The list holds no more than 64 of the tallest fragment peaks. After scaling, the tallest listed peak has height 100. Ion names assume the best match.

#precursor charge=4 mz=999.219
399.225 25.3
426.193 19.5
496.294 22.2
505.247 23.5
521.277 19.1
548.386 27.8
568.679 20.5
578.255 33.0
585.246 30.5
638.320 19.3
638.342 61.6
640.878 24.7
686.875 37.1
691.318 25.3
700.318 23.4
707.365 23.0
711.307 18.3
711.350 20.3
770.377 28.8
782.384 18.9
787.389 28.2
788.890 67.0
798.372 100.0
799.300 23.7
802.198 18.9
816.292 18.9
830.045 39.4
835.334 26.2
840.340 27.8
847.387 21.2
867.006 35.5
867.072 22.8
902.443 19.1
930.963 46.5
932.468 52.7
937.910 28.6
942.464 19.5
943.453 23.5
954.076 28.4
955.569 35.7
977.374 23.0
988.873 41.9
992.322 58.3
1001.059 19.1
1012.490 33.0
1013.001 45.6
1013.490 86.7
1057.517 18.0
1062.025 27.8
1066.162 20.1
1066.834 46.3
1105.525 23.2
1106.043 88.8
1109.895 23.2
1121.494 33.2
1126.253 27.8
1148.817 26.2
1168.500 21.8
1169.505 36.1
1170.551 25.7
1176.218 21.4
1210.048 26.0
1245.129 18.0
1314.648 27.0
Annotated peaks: no ion series assigned
Proposed sequence: no confident match
Observed mass: 3992.847 Da

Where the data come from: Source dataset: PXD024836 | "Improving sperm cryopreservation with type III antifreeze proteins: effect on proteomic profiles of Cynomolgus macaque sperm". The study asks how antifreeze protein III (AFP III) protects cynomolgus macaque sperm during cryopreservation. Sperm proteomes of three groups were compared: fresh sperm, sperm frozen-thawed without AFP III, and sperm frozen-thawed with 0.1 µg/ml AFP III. The sample: organism: Macaca fascicularis; material: sperm. Protease: trypsin. Data were collected on timsTOF Pro.